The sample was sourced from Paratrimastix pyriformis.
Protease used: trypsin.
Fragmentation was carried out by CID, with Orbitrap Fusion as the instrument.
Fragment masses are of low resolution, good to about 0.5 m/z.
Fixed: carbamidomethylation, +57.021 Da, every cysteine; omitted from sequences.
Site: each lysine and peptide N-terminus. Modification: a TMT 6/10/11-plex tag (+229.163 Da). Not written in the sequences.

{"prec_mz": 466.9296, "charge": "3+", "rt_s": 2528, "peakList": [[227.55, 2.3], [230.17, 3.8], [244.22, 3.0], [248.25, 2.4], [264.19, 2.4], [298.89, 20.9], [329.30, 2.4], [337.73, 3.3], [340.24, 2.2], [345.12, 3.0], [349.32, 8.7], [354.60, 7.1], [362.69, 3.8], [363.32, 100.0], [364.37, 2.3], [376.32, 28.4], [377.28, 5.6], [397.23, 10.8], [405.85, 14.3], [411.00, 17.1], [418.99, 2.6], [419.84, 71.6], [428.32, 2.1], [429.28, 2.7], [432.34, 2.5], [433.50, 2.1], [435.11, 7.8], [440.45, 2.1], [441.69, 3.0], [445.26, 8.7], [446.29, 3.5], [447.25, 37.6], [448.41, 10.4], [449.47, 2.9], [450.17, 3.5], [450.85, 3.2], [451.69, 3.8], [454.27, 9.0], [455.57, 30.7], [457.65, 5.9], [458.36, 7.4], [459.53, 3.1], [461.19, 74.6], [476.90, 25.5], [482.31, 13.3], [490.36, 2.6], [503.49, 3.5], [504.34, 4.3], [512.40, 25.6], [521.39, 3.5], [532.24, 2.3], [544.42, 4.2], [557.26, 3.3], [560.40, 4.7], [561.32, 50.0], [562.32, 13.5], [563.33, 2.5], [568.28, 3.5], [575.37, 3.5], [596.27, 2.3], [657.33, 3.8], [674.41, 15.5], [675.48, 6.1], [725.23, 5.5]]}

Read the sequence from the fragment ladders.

A precursor at m/z 466.9296 with charge 3+ means a neutral mass of 1397.767 Da.

y ladder, starting at 19.018 for water plus a proton, read from the C-terminus:
y1 376.32: +357.30 = K(+229.16)
y2 447.25: +70.93 = A
y3 561.32: +114.07 = N
y4 674.41: +113.09 = L/I
Delta (MH+ - last y): 724.36 = a stretch of undetermined residues

Here is the b series, read from the N-terminus and starting from a proton (1.007):
b1 345.12: +344.11 = D with the terminal +229.16
b2 482.31: +137.19 = H
b3 596.27: +113.96 = N
b4 725.23: +128.96 = E

The peptide matched here is DHNELNAK; its mass is calculated as 1397.767 Da. Telling L from I takes more than these masses.

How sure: 0.99
Peaks accounted for: [(298.89, "b3++"), (337.73, "y4++"), (345.12, "b1"), (363.32, "b4++"), (376.32, "y1"), (377.28, "y1 isotope"), (419.84, "b5++"), (429.28, "y2-H2O"), (447.25, "y2"), (448.41, "y2 isotope"), (454.27, "a2"), (461.19, "precursor-H2O+++"), (476.90, "b6++"), (482.31, "b2"), (512.40, "b7++"), (561.32, "y3"), (562.32, "y3 isotope"), (568.28, "a3"), (596.27, "b3"), (674.41, "y4"), (675.48, "y4 isotope"), (725.23, "b4")]